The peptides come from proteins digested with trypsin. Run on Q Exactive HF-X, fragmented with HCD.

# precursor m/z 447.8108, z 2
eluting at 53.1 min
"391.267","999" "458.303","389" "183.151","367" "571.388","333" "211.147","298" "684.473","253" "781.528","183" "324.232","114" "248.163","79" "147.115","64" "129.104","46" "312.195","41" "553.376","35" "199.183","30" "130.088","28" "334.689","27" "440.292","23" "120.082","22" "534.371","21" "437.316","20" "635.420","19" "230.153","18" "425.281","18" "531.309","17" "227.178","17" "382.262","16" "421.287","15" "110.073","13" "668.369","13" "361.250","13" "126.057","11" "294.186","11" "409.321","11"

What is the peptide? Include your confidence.
LPILPLTK
Assignment confidence: 99%

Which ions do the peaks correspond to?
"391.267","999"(y7^2) "458.303","389"(y4) "183.151","367"(a2) "571.388","333"(y5) "211.147","298"(b2) "684.473","253"(y6) "781.528","183"(y7) "324.232","114"(b3) "248.163","79"(y2) "147.115","64"(y1) "129.104","46"(y1-H2O) "312.195","41"(internal PLT) "553.376","35"(y5-H2O) "199.183","30"(internal IL-CO) "130.088","28"(y1-NH3) "334.689","27"(?) "440.292","23"(y4-H2O) "120.082","22"(?) "534.371","21"(b5) "437.316","20"(b4) "635.420","19"(internal PILPLT) "230.153","18"(y2-H2O) "425.281","18"(internal LPLT) "531.309","17"(?) "227.178","17"(internal IL) "382.262","16"(y7-H2O^2) "421.287","15"(internal PILP) "110.073","13"(?) "668.369","13"(?) "361.250","13"(y3) "126.057","11"(?) "294.186","11"(internal PLT-H2O) "409.321","11"(a4)

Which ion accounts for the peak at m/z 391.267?
The ion y7^2 gives the peak at m/z 391.267; it corresponds to the last 7 residues (PILPLTK), charge 2+.

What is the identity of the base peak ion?
The peak at m/z 391.267 is assigned to y7^2, which represents the last 7 residues (PILPLTK), charge 2+.

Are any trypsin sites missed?
No missed cleavages.

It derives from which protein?
4-hydroxy-tetrahydrodipicolinate synthase (dapA, A0AB35FX98, Leuconostoc gelidum), residues 271 to 278.